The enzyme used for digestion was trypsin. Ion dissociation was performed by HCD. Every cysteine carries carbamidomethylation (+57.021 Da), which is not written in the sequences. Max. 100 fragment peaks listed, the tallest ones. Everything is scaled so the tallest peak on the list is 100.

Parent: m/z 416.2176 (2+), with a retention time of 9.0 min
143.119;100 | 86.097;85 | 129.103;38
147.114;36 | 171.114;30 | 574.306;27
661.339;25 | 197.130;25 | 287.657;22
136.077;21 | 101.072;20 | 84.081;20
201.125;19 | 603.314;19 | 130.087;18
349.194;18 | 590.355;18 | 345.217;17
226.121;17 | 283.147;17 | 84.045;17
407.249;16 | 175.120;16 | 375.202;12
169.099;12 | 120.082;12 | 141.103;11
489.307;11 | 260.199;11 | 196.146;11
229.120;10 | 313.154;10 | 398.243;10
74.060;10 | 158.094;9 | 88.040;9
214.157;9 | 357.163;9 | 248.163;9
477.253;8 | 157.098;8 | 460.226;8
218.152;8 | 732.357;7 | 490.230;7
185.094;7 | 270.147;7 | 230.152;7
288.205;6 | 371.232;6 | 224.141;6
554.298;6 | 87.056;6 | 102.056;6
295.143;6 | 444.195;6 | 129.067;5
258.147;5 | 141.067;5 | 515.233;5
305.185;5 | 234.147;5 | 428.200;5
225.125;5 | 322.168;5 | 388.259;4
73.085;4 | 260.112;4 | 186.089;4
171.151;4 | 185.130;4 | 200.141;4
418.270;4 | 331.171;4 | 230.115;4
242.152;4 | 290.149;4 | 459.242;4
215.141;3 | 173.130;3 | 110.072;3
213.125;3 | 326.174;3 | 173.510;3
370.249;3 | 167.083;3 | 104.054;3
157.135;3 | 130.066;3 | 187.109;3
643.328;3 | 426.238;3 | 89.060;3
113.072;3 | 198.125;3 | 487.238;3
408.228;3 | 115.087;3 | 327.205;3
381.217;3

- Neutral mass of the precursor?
  A neutral mass of 830.421 Da follows from (m/z − 1.00728) × 2.

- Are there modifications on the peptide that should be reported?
  No, nothing to report.

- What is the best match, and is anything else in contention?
  VELDAER
Certainty: near certain, 98%

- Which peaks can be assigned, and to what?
  84.045 Imm-E-H2O
86.097 Imm-L/I
88.040 Imm-D
102.056 Imm-E
158.094 y1-NH3
175.120 y1
201.125 a2
229.120 b2
375.202 y3
490.230 y4
603.314 y5
732.357 y6